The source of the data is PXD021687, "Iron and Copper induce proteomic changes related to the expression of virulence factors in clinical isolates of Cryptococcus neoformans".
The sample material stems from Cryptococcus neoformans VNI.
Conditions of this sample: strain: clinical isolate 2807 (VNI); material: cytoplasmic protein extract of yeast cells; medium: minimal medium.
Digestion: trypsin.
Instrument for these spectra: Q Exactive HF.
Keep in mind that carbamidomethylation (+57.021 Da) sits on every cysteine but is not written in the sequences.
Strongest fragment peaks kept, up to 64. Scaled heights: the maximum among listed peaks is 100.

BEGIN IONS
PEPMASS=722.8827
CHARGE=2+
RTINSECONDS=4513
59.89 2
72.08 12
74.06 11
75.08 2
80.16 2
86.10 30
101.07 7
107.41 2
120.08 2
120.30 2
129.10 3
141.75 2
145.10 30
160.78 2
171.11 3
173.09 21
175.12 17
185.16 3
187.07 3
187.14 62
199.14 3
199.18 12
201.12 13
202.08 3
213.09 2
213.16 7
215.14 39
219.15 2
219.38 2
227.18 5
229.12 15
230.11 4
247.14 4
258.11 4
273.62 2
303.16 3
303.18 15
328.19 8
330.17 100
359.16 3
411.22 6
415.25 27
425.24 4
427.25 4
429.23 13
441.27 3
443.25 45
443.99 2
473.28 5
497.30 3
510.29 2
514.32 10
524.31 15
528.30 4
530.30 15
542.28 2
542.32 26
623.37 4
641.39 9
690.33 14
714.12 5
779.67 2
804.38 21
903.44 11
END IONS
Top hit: TLDIVVNCGGIQR 99%
Modified residues: only the fixed ones | Formula: C60H105N19O20S | Bond coverage: 10 of 12 | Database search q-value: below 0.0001 | Protein: 2-deoxy-D-gluconate 3-dehydrogenase (CNAG_00126, J9VD96) | Position in protein: 89-101 | Taxon: Cryptococcus neoformans | Precursor neutral mass: 1443.751 Da | Order not shown by the fragments: T1-L2, G10-I11
Peak labels:
ion	m/z
imm(V)	72.08
a1	74.06
imm(L/I)	86.10
imm(Q)	101.07
internal GI	171.11
y1	175.12
internal IV-CO	185.16
a2	187.14
internal VV	199.14
internal LD-CO	201.12
internal IV	213.16
b2	215.14
internal LD	229.12
y2	303.18
internal DIV	328.19
b3	330.17
a4	415.25
b4-H2O	425.24
internal DIVV	427.25
internal LDIV	441.27
b4	443.25
y4	473.28
a5	514.32
b5-H2O	524.31
y5	530.30
b5	542.32
b6-H2O	623.37
b6	641.39
y6	690.33
y7	804.38
y8	903.44